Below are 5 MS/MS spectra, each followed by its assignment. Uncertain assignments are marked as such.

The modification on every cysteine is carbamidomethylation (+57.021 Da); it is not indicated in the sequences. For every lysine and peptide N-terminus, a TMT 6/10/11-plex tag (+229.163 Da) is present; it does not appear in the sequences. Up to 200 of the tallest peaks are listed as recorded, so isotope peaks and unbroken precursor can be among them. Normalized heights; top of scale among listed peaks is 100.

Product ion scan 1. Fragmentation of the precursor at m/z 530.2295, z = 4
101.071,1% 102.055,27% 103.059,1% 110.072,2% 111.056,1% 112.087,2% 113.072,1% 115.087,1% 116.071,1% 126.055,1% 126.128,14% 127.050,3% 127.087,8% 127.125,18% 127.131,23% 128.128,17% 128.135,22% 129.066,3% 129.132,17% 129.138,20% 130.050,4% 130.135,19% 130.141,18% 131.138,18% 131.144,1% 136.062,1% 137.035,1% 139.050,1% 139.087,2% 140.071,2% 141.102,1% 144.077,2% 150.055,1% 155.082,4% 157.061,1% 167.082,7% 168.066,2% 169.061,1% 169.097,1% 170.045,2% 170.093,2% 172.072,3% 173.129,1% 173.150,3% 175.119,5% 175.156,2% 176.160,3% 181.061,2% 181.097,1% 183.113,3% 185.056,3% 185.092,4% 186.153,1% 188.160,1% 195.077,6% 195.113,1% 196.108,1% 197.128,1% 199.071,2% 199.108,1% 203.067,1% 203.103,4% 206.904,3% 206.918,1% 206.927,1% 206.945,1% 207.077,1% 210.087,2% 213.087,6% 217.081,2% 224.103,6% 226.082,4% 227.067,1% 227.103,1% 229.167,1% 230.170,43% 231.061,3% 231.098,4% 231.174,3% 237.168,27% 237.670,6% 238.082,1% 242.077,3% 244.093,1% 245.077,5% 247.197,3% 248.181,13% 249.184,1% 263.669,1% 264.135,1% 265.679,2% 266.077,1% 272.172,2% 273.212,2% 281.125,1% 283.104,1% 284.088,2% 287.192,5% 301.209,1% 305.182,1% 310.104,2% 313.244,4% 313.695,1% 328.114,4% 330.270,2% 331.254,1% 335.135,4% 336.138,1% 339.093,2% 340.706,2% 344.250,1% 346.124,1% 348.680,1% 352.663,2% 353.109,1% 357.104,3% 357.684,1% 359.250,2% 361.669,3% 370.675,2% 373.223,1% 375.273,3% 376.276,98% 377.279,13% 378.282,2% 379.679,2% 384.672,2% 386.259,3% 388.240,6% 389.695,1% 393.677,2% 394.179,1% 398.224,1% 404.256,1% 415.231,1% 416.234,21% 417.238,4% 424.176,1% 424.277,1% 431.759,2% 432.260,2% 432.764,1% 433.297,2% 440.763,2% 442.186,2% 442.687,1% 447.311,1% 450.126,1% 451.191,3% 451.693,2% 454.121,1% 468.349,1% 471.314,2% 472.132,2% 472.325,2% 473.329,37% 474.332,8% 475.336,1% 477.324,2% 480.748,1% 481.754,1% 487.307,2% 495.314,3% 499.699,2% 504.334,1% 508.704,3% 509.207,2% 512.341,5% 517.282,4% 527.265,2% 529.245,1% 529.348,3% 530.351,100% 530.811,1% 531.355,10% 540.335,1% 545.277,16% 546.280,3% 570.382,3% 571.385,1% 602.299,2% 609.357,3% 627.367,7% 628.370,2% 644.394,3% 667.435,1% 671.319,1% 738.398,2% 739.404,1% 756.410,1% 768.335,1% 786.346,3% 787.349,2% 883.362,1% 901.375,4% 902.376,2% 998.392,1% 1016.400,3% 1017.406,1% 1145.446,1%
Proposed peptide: no confident match

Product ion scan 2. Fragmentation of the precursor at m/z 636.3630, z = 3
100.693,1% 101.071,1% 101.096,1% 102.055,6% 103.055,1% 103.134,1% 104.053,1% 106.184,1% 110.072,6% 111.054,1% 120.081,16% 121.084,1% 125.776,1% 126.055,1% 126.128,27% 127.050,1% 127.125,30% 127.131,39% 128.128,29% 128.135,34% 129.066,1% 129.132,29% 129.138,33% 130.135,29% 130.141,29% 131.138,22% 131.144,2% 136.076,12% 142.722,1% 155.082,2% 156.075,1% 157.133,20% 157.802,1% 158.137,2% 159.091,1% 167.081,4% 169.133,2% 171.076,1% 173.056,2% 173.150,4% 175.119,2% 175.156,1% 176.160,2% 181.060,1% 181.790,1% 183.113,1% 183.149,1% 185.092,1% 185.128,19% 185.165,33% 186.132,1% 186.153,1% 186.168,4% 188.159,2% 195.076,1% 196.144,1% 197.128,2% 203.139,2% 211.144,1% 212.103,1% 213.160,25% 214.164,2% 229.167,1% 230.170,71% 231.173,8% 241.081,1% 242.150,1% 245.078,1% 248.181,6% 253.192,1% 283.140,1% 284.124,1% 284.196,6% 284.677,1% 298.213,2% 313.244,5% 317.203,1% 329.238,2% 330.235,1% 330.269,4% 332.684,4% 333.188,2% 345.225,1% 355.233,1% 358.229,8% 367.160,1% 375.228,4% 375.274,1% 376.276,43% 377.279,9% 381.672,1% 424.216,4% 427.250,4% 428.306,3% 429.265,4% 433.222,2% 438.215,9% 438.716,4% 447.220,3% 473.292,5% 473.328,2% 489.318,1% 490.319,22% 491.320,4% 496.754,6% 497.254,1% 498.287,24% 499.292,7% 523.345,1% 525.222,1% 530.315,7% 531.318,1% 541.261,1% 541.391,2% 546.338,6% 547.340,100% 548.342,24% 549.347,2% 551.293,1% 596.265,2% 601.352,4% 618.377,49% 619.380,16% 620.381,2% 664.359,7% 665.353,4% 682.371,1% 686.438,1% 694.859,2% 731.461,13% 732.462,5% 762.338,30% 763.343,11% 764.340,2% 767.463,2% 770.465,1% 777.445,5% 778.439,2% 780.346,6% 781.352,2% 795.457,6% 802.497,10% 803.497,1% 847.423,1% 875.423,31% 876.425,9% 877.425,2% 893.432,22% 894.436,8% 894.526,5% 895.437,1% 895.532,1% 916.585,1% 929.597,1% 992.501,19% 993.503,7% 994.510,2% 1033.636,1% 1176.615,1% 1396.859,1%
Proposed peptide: QAS(ph)PSIVIALAGNK
P(correct): 0.99
Could also be: -
Modifications: phosphorylation on S3
Elemental formula: C76[13C]8H146N19[15N]2O26P
Calculated mass: 1906.0695 Da
Precursor mass error: -1.2 ppm
Taxon: Homo sapiens
Order not shown by the fragments: P4-S5
Interpreted peaks: 101.07 is immonium Q, 126.13 is reporter, 127.13 is reporter, 127.13 is reporter, 128.13 is reporter, 128.14 is reporter, 129.07 is internal-AG, 129.13 is reporter, 129.14 is reporter, 130.14 is reporter, 130.14 is reporter, 131.14 is reporter, 131.14 is reporter, 157.13 is internal-IA-CO, 158.14 is internal-IA-CO 13C, 167.08 is internal-PS-H2O, 185.09 is internal-PS, 185.13 is internal-IA, 185.17 is internal-IV-CO, 186.13 is internal-IA 13C, 186.17 is internal-IV-CO 13C, 213.16 is internal-IV, 214.16 is internal-IV 13C, 230.17 is cleaved tag, 231.17 is cleaved tag 13C, 242.15 is internal-LAG, 284.20 is internal-VIA, 298.21 is internal-IAL, 330.24 is a1+, 358.23 is b1+, 376.28 is y1+, 377.28 is y1+ 13C, 429.27 is b2+, 473.29 is y2-NH3+, 490.32 is y2+, 491.32 is y2+ 13C, 498.29 is b3-H3PO4+, 499.29 is b3-H3PO4+ 13C, 530.32 is y3-NH3+, 531.32 is y3-NH3+ 13C, 547.34 is y3+, 548.34 is y3+ 13C, 549.35 is y3+ 13C2, 596.27 is b3+, 601.35 is y4-NH3+, 618.38 is y4+, 619.38 is y4+ 13C, 620.38 is y4+ 13C2, 682.37 is b5-H3PO4+, 731.46 is y5+, 732.46 is y5+ 13C, 762.34 is b5-H2O+, 763.34 is b5-H2O+ 13C, 764.34 is b5-H2O+ 13C2, 780.35 is b5+, 781.35 is b5+ 13C, 795.46 is b6-H3PO4+, 802.50 is y6+, 803.50 is y6+ 13C, 875.42 is b6-H2O+, 876.43 is b6-H2O+ 13C, 877.43 is b6-H2O+ 13C2, 893.43 is b6+, 894.44 is b6+ 13C, 894.53 is b7-H3PO4+, 895.44 is b6+ 13C2, 895.53 is b7-H3PO4+ 13C, 992.50 is b7+, 993.50 is b7+ 13C, 994.51 is b7+ 13C2, 1176.62 is b9+

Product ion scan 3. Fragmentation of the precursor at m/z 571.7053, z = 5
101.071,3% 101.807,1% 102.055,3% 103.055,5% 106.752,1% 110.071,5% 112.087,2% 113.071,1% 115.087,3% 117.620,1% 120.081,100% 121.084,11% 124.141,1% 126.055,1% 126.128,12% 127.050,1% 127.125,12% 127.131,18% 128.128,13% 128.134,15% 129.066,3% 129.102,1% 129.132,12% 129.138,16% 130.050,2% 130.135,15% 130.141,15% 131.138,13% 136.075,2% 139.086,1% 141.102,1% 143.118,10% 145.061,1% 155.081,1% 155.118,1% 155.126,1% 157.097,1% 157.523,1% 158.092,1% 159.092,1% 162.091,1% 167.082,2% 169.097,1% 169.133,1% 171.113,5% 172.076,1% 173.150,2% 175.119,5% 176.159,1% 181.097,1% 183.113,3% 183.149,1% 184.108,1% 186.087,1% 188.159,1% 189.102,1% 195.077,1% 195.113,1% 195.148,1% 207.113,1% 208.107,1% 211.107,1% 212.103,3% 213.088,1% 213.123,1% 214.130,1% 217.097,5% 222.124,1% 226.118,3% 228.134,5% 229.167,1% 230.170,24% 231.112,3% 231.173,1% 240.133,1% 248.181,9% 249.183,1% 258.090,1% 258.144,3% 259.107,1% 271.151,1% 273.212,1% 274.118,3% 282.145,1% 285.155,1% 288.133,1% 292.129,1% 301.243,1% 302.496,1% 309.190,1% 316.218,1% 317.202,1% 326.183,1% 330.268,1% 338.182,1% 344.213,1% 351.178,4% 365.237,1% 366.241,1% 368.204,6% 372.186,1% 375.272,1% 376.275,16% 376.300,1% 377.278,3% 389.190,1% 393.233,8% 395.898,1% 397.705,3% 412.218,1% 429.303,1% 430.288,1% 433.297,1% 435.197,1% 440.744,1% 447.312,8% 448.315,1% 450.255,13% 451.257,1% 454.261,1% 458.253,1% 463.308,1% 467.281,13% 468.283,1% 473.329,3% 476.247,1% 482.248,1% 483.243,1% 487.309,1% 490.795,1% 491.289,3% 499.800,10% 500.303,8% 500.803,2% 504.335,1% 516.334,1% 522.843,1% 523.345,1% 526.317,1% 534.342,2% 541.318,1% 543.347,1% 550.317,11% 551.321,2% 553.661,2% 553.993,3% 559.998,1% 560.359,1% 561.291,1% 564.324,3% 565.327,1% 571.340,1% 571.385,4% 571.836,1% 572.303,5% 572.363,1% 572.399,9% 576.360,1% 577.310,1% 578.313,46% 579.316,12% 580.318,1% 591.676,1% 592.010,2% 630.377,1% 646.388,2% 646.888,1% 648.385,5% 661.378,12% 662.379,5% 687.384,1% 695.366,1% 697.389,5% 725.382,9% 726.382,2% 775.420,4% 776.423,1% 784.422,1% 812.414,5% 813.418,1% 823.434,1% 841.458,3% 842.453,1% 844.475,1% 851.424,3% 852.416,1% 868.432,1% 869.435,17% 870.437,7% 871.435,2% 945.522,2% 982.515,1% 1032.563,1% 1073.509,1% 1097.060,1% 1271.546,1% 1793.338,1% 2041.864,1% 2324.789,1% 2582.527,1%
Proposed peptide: no confident match

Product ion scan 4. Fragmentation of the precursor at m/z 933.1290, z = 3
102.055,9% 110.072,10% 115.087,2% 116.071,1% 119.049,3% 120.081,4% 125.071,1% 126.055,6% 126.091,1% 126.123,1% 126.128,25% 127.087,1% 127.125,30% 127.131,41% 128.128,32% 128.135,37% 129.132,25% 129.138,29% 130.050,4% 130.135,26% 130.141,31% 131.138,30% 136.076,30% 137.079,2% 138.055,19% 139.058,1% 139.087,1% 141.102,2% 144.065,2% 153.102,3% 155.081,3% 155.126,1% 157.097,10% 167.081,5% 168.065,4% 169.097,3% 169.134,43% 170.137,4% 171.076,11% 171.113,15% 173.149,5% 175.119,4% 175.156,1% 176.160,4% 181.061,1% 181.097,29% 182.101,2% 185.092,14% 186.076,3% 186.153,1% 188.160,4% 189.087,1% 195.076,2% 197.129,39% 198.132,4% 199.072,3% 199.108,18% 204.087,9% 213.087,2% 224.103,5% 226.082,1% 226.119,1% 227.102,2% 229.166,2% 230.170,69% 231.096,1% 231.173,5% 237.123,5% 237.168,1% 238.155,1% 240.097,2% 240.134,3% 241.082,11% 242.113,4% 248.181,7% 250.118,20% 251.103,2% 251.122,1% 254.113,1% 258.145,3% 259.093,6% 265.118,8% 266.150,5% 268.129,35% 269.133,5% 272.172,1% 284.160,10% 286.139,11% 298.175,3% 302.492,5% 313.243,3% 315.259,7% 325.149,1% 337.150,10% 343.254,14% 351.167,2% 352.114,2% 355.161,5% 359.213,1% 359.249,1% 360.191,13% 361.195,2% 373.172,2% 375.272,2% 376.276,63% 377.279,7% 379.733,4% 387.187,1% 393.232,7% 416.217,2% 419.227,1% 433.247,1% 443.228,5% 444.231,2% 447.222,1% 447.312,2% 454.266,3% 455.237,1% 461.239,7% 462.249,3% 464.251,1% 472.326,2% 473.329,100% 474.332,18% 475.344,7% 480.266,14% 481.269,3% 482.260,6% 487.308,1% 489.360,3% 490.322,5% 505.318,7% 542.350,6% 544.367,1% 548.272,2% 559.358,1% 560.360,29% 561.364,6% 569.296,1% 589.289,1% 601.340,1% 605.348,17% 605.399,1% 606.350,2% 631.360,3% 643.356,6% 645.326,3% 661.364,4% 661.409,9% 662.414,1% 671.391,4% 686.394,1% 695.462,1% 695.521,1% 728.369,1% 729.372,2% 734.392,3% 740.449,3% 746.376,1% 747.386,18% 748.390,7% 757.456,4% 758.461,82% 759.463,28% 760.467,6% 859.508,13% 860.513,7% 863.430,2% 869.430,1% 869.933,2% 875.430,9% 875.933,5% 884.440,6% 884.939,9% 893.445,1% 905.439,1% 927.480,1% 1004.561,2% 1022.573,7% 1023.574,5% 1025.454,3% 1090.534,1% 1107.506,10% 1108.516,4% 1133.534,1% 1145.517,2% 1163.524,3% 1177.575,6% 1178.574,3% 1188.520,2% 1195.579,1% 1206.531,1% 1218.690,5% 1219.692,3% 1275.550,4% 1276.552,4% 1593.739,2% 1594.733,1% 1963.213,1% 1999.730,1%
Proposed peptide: no reliable match

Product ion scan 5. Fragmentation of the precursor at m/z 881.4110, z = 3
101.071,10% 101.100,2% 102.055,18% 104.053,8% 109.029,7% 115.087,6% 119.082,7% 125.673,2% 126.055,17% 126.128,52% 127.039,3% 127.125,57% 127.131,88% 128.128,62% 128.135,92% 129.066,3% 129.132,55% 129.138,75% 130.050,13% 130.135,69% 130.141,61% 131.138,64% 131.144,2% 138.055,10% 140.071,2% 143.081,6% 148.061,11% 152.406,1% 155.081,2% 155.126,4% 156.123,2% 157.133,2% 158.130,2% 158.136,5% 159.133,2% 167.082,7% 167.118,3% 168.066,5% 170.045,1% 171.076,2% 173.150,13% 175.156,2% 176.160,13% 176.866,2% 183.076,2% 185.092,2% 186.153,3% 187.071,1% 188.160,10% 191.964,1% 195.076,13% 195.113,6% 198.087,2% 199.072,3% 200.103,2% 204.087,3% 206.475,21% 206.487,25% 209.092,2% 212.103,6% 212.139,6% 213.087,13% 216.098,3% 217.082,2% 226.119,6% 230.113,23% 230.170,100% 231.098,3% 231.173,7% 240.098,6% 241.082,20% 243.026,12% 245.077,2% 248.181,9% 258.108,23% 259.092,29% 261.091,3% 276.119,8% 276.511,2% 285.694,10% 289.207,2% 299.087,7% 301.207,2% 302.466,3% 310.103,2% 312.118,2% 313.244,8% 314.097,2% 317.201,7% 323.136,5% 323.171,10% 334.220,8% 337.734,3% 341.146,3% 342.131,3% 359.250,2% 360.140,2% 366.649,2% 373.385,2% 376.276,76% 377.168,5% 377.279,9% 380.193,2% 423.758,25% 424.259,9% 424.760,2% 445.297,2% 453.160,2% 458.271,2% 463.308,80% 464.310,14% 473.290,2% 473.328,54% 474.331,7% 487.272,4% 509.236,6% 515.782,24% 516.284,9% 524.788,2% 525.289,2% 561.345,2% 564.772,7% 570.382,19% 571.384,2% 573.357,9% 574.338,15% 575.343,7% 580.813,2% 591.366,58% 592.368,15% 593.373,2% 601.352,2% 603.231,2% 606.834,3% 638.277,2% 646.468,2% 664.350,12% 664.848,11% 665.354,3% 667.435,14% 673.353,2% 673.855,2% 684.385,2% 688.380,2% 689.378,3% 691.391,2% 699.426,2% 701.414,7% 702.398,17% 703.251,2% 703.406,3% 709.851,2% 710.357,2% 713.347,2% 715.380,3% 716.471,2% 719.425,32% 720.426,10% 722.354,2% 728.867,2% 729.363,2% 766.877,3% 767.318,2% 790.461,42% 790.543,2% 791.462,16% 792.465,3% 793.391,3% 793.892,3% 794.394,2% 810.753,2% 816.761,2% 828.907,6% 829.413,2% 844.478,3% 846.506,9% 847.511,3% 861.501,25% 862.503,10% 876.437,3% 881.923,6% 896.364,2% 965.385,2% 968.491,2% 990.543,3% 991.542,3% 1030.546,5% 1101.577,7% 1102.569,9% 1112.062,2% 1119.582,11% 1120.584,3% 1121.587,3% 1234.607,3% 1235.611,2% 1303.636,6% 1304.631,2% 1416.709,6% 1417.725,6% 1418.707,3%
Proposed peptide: SKGDS(ph)DIS(ph)DEEAAQQSK
P(correct): 0.99
Could also be: -
Modifications: phosphorylation on S5 and phosphorylation on S8
Elemental formula: C94[13C]12H177N24[15N]3O46P2
Calculated mass: 2641.2130 Da
Precursor mass error: -0.7 ppm
Taxon: Homo sapiens
Order not shown by the fragments: G3-D4, S5-D6, I7-S8
Interpreted peaks: 101.07 is immonium Q, 102.06 is immonium E, 115.09 is internal-AA-CO, 126.13 is reporter, 127.13 is reporter, 127.13 is reporter, 128.13 is reporter, 128.14 is reporter, 129.13 is reporter, 129.14 is reporter, 130.14 is reporter, 130.14 is reporter, 131.14 is reporter, 131.14 is reporter, 143.08 is internal-AA, 198.09 is internal-QS-H2O, 200.10 is internal-AQ, 216.10 is internal-QS, 217.08 is internal-DE-CO, 230.17 is cleaved tag, 231.10 is internal-EE-CO, 231.17 is cleaved tag 13C, 241.08 is internal-EE-H2O, 245.08 is internal-DE, 259.09 is internal-EE, 289.21 is a1+, 317.20 is b1+, 337.73 is b2++, 359.25 is y1-NH3+, 376.28 is y1+, 377.28 is y1+ 13C, 423.76 is b4++, 424.26 is b4++ 13C, 424.76 is b4++ 13C2, 445.30 is y2-H2O+, 458.27 is b5-H3PO4++, 463.31 is y2+, 464.31 is y2+ 13C, 515.78 is b6-H3PO4++, 516.28 is b6-H3PO4++ 13C, 564.77 is b6++, 573.36 is y3-H2O+, 574.34 is y3-NH3+, 575.34 is y3-NH3+ 13C, 591.37 is y3+, 592.37 is y3+ 13C, 593.37 is y3+ 13C2, 646.47 is a2+, 701.41 is y4-H2O+, 702.40 is y4-NH3+, 703.41 is y4-NH3+ 13C, 719.43 is y4+, 720.43 is y4+ 13C, 790.46 is y5+, 791.46 is y5+ 13C, 792.47 is y5+ 13C2, 844.48 is y6-NH3+, 846.51 is b4+, 847.51 is b4+ 13C, 861.50 is y6+, 862.50 is y6+ 13C, 990.54 is y7+, 991.54 is y7+ 13C, 1101.58 is y8-H2O+, 1102.57 is y8-H2O+ 13C, 1119.58 is y8+, 1120.58 is y8+ 13C, 1121.59 is y8+ 13C2, 1234.61 is y9+, 1235.61 is y9+ 13C, 1303.64 is y10-H3PO4+, 1304.63 is y10-H3PO4+ 13C, 1416.71 is y11-H3PO4+, 1417.73 is y11-H3PO4+ 13C, 1418.71 is y11-H3PO4+ 13C2

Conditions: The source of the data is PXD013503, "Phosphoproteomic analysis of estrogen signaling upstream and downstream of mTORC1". The sample material stems from Homo sapiens. Instrument = Q Exactive.